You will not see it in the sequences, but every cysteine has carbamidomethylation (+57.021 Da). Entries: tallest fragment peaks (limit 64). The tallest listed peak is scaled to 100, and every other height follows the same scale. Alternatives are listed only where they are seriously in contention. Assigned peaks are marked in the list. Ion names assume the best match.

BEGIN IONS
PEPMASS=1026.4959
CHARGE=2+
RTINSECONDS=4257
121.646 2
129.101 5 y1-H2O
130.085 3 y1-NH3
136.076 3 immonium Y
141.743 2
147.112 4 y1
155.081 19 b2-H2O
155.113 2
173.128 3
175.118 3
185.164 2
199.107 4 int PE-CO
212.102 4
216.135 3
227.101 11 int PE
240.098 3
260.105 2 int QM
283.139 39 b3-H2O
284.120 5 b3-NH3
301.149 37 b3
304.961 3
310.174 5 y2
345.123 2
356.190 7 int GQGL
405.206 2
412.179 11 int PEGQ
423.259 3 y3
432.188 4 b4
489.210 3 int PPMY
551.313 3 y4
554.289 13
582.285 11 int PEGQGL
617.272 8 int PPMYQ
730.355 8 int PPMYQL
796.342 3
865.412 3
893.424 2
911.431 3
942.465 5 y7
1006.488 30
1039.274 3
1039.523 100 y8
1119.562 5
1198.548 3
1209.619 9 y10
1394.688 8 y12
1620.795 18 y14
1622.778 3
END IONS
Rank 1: ATQMPEGQGLPPMYQLYK
P(correct): 0.99
Next best: n/a
Mods: none
Molecular formula: C92H142N22O27S2
Calculated mass: 2050.9856 Da
Mass error: -4.1 ppm
Share of listed intensity explained: 77%
Bond coverage: 10 of 17
Protein match: DNA-dependent protein kinase catalytic subunit (Prkdc, P97313)
Protein's organism: Mus musculus
Neutral mass: 2050.977 Da

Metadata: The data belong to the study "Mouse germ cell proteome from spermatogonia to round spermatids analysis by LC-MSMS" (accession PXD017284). The sample was sourced from Mus musculus. Protein cleavage by trypsin. Tandem mass spectra were obtained on Q Exactive HF by means of HCD fragmentation.